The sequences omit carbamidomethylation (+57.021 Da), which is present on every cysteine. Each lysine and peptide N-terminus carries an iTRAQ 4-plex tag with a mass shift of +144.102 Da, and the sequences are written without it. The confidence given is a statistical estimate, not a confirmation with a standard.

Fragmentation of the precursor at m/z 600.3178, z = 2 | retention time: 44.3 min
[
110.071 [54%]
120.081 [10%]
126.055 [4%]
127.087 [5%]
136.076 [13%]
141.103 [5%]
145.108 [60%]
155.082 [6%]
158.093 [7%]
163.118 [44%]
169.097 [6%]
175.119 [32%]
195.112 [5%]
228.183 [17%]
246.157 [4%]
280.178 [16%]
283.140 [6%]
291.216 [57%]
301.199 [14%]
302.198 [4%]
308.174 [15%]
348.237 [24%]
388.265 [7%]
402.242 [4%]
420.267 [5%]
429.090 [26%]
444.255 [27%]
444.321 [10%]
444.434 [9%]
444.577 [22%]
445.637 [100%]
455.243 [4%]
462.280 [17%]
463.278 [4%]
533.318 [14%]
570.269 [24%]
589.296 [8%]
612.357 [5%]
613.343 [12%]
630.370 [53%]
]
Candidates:
#1 YFDPANGK - 99%
Modified residues: only the fixed ones; Calculated monoisotopic mass: 1198.6226 Da; Mass error: -1.3 ppm; Intensity explained: 43%; Bonds covered: 7 of 7; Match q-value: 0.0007; From protein: Elongation factor 2 (EEF2, P13639); Protein positions: 265-272; Taxon: Homo sapiens; Order not shown by the fragments: none
Peak assignments: cleaved tag = 145.108 | y1 = 291.216 | y5 = 630.370 | y2 = 348.237 | b3 = 570.269 | y3 = 462.280 | a1 = 280.178 | b1 = 308.174 | y4 = 533.318 | immonium Y = 136.076 | y5-NH3 = 613.343 | immonium F = 120.081 | int PAN = 283.140 | y3 M+1 = 463.278 | b2 = 455.243

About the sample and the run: The sample analysed here came from Homo sapiens. Experimental condition: strain: HCT116; material: cells; health: colorectal cancer; itraq mix: metastatic clone (116, 117) vs non-metastatic parent clone (114, 115). Enzyme used for proteolysis: trypsin. These spectra were measured on LTQ Orbitrap Velos.